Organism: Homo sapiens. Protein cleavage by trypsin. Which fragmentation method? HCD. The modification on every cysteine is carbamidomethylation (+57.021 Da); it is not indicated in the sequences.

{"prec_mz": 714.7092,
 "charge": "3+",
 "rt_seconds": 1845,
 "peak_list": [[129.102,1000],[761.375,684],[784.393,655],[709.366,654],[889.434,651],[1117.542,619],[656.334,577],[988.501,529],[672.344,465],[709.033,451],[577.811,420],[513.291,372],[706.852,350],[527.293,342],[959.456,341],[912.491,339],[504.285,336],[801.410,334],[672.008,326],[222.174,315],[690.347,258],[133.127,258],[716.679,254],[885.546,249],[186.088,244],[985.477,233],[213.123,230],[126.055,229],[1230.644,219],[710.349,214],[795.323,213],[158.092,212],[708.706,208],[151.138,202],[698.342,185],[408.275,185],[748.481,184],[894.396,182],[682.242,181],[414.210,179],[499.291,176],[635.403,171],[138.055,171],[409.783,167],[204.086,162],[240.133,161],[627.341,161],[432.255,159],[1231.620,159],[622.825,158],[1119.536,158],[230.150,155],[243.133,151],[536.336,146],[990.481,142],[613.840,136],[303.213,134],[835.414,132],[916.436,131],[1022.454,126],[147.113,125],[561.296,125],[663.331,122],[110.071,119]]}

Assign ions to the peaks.
y(1) +K at 147.113, y(2) +R at 303.213, y(3) +E at 432.255, y(4) +E at 561.296, y(5) +E at 690.347, y(6) +A at 761.375, y(7) +Q at 889.434, y(8) +V at 988.501, y(9) +E at 1117.542, y(10) +L at 1230.644, b(3) +RQE at 414.210, b(4) +I at 527.293, b(5) +E at 656.334, b(6) +Q at 784.393, b(7) +K at 912.491, b(8)^2 +L at 513.291, b(9)^2 +E at 577.811, b(10)^2 +V at 627.341, y(1)-H2O at 129.102, b(8)-H2O^2 at 504.285, prec-H2O^3 at 708.706, prec-NH3^3 at 709.033, int EI at 243.133, prec-NH3^3+i at 709.366

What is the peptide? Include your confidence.
  RQEIEQKLEVQAEEERK	0.99

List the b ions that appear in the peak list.
b3, b4, b5, b6, b7, b8, b9 and b10.